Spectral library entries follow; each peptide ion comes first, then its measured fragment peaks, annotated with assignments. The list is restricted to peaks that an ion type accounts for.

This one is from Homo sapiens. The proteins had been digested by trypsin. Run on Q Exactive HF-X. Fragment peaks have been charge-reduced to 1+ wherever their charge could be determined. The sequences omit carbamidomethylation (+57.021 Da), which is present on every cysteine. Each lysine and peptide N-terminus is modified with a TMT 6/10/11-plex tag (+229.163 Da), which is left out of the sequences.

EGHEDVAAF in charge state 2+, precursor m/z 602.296
[
1. '102.055' '5' immonium E
2. '110.071' '19' immonium H
3. '120.081' '6' immonium F
4. '166.087' '6' y1
5. '230.171' '59' whole tag
6. '331.219' '3' a1
7. '359.214' '6' b1
8. '416.235' '4' b2
9. '525.300' '14' a3
10. '553.295' '22' b3
11. '654.342' '4' a4
12. '682.337' '13' b4
13. '779.353' '4' b5-H2O
14. '797.364' '100' b5
15. '868.438' '11' a6
16. '896.433' '7' b6
]
Match probability: 99%

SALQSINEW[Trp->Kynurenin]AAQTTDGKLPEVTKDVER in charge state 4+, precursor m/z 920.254
[
1. '101.071' '10' immonium Q
2. '175.120' '32' y1
3. '226.083' '9' internal NE-H2O
4. '230.171' '53' whole tag
5. '244.094' '22' internal NE
6. '388.240' '20' b2
7. '403.231' '32' y3
8. '501.325' '35' b3
9. '629.384' '56' b4
10. '698.406' '38' b5-H2O
11. '716.416' '12' b5
12. '801.505' '9' a6
13. '811.490' '20' b6-H2O
14. '829.501' '32' b6
15. '943.545' '22' b7
16. '1072.587' '32' b8
17. '1075.635' '11' y7
18. '1301.729' '33' y9
19. '1829.097' '100' y12
20. '1944.120' '10' y13
21. '2045.175' '17' y14
22. '2146.214' '33' y15
23. '2257.256' '26' y16-NH3
24. '2274.279' '22' y16
25. '2345.317' '46' y17
26. '2416.356' '32' y18
27. '2589.402' '9' y19-NH3
28. '2849.507' '9' y21
29. '3678.010' '30' p
]
Match probability: 90%